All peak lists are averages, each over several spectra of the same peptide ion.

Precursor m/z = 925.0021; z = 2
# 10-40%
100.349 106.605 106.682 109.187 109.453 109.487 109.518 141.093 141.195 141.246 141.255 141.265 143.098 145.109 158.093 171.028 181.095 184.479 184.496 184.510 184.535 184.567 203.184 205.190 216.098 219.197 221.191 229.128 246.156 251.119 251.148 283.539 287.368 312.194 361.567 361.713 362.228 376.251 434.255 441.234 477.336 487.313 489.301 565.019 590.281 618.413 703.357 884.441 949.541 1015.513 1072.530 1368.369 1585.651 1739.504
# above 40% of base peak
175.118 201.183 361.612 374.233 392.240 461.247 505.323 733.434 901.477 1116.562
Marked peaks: {"175.118": "y1+", "246.156": "y2+", "461.247": "y4+", "590.281": "y5+", "703.357": "y6+", "901.477": "y8+", "1015.513": "y9+", "1116.562": "y10+", "392.240": "b1+", "505.323": "b2+", "618.413": "b3+", "733.434": "b4+", "158.093": "y1-NH3+", "229.128": "y2-NH3+", "884.441": "y8-NH3+", "487.313": "b2-H2O+", "477.336": "a2+", "216.098": "internal TN", "312.194": "internal PTI", "441.234": "internal PTIE"}
Assignment: (+304.21)-SLLDTNPTIESQAR (very strong)
Theoretical neutral mass: 1847.9896 Da; From protein: Coatomer subunit alpha-2 (At2g21390, Q9SJT9); Protein positions: 1120-1133

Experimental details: Sample origin: Arabidopsis thaliana. Method used for fragmentation: HCD.